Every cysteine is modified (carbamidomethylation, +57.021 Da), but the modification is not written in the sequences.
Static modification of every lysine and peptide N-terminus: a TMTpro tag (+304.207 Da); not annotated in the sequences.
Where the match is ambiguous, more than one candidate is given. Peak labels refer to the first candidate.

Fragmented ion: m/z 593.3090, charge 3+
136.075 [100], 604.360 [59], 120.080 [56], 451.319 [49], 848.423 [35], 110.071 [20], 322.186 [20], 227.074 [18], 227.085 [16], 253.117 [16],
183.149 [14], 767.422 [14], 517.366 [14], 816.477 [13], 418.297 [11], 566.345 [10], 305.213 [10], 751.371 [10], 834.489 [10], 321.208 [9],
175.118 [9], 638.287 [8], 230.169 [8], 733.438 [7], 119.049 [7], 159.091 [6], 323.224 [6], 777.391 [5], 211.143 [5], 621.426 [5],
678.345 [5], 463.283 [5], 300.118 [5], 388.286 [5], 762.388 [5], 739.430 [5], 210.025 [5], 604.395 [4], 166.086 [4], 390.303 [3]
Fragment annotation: 120.080 -> F immonium, 136.075 -> Y immonium, 175.118 -> y1, 183.149 -> internal PI-CO, 211.143 -> internal PI, 305.213 -> intact tag, 322.186 -> y2, 390.303 -> a1, 418.297 -> b1, 604.360 -> b3, 638.287 -> y5, 739.430 -> a4, 751.371 -> y6, 767.422 -> b4, 848.423 -> y7
Hits:
- LADYYPINSDFR [very high]
Modifications: only the fixed ones | Molecular formula: C76[13C]7H121N17[15N]2O24 | Calculated mass: 1776.9007 Da | Precursor error: +2.5 ppm | Bond coverage: 8 of 11 | Source protein: Electrogenic sodium bicarbonate cotransporter 1 (Slc4a4, Q9JI66) | Position in protein: 607-618 | Observed mass: 1776.905 Da

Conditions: Taxonomy: Rattus norvegicus. Conditions of this sample: material: primary neurons. Proteins were cut into peptides with trypsin. MS instrument: Orbitrap Exploris 480. Processing: isotope clusters collapsed and converted to charge 1; other peaks left as measured.